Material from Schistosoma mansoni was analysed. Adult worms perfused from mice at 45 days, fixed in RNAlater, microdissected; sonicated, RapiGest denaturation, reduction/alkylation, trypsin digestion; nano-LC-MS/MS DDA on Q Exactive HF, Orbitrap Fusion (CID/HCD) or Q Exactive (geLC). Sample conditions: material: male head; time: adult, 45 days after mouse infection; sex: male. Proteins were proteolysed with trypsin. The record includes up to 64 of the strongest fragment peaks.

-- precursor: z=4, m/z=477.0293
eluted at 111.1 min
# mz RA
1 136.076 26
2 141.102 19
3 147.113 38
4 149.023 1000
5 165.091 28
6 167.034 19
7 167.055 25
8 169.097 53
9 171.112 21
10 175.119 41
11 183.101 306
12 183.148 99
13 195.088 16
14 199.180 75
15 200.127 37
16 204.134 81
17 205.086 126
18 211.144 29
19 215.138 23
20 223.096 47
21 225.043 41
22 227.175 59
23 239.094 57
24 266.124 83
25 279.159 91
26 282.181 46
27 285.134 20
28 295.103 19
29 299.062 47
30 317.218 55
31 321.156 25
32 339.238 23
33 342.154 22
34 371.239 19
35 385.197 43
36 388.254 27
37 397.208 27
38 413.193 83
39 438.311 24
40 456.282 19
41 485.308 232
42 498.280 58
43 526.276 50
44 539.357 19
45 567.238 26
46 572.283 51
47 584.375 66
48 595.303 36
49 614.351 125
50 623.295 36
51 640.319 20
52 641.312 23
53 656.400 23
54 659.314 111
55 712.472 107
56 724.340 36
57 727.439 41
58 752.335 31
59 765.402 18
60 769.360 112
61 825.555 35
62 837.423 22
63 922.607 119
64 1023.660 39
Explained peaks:
147.11	y1
204.13	y2
266.12	b3
282.18	int PAI
317.22	y3
339.24	int PIK
342.15	int GHF
385.20	a4
388.25	y4
413.19	b4
485.31	y5
498.28	a5
526.28	b5
584.38	y6
623.30	b6-NH3
640.32	b6
712.47	y7
752.34	b7-NH3
769.36	b7
825.56	y8
922.61	y9
1023.66	y10
Ranking:
- AGHFINEITPIKVPAIGK (very strong, 99%)
Monoisotopic mass: 1904.0884 Da
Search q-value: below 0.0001
Taxon: Schistosoma mansoni
Neutral mass: 1904.088 Da
Order taken from the database: A1-H3